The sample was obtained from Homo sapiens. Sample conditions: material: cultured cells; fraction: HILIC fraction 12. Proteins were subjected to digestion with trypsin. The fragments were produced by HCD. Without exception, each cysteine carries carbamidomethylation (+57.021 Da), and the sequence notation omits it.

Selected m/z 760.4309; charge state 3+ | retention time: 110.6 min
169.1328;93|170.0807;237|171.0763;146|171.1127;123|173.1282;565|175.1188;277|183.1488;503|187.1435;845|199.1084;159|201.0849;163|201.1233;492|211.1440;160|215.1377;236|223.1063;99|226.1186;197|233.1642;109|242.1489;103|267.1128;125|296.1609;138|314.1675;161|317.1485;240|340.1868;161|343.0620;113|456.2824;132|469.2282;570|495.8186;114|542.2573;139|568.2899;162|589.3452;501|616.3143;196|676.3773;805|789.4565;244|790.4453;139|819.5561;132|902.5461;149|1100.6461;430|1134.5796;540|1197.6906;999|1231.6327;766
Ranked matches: {"SLVATSGPQAGLPPTLLSPVAFR": 0.90}
Modifications: none; Chemical formula: C104H171N27O30; Cleavages seen: 8 of 22; Species: Homo sapiens; Observed mass: 2278.271 Da
Annotated peaks:
  1197.6906 y11
  676.3773 y6
  173.1282 a2
  589.3452 y5
  201.1233 b2
  1100.6461 y10
  175.1188 y1
  789.4565 y7
  902.5461 y8
  296.1609 int. PPT
  242.1489 int. AGL